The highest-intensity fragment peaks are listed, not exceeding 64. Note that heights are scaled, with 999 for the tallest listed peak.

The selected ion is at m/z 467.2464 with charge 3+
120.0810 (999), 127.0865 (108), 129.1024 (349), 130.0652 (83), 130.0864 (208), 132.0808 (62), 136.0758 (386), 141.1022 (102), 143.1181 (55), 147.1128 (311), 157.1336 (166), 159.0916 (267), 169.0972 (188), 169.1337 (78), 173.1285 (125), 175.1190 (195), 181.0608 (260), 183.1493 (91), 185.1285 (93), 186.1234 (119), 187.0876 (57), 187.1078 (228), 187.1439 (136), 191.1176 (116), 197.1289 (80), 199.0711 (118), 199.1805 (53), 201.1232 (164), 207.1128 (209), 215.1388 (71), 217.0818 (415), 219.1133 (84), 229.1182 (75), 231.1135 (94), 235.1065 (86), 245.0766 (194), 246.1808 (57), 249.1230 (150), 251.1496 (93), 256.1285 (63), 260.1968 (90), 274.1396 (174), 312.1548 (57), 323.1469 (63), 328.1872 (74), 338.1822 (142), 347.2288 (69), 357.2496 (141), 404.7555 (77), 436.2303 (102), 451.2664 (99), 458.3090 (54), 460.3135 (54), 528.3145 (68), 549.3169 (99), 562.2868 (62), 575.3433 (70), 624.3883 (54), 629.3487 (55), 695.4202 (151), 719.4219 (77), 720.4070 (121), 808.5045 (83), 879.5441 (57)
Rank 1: DEEFALANHLIK - 99%
Formula: C63H98N16O20; Calculated monoisotopic mass: 1398.7143 Da; Precursor mass error: +2.2 ppm; Intensity explained: 37%; Bonds covered: 8 of 11; Measured neutral mass: 1398.717 Da; Peptide ends: one end was not made by the enzyme; Order taken from the database: D1-E2, E3-F4, N8-H9
Assigned peaks:
- Imm-F, 120.0810
- y1-H2O, 129.1024
- y1-NH3, 130.0864
- y1, 147.1128
- y3^2, 187.1439
- a2, 217.0818
- b2, 245.0766
- y2, 260.1968
- internal ANH, 323.1469
- y7^2, 404.7555
- internal LANH, 436.2303
- y5, 624.3883
- y6, 695.4202
- y7, 808.5045
- y8, 879.5441

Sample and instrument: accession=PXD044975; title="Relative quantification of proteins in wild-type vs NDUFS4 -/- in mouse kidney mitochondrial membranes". Origin (species): Mus musculus. Recorded for this sample: material: kidney mitochondrial membranes; genotype: wild type; health: healthy; time: age 4-5 weeks. Proteins were cut into peptides with trypsin. For these measurements the instrument was Q Exactive HF and fragmentation was done by HCD.